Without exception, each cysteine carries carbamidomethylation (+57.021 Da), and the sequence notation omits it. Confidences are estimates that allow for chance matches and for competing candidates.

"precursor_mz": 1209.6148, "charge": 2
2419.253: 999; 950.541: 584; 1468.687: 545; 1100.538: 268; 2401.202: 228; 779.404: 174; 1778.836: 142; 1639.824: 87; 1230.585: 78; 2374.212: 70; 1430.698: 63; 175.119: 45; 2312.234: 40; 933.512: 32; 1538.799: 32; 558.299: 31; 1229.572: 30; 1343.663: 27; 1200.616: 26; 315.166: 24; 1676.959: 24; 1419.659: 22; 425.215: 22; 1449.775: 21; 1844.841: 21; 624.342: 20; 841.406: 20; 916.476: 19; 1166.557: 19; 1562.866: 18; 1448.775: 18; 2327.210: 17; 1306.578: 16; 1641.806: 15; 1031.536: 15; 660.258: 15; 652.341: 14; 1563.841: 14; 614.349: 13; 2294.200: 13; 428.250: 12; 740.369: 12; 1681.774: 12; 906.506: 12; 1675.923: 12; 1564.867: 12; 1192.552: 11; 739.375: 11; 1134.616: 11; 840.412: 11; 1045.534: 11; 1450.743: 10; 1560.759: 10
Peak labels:
ion	m/z
y1 +R	175.119
y7	779.404
y13	1468.687
b8	950.541
b14	1639.824
b8-NH3	933.512
b11-NH3^2+	652.341
b12-H2O	1449.775
b12-NH3	1450.743
prec-H2O^2+	1200.616
Possible identities:
1. RLHLTTIDPICFGDAFTGVER - 60%
Precursor neutral mass: 2417.215 Da

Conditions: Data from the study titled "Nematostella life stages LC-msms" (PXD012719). Taxonomy: Nematostella vectensis. Proteins were proteolysed with trypsin. Acquisition instrument: Q Exactive. Fragment peaks have been charge-reduced to 1+ wherever their charge could be determined.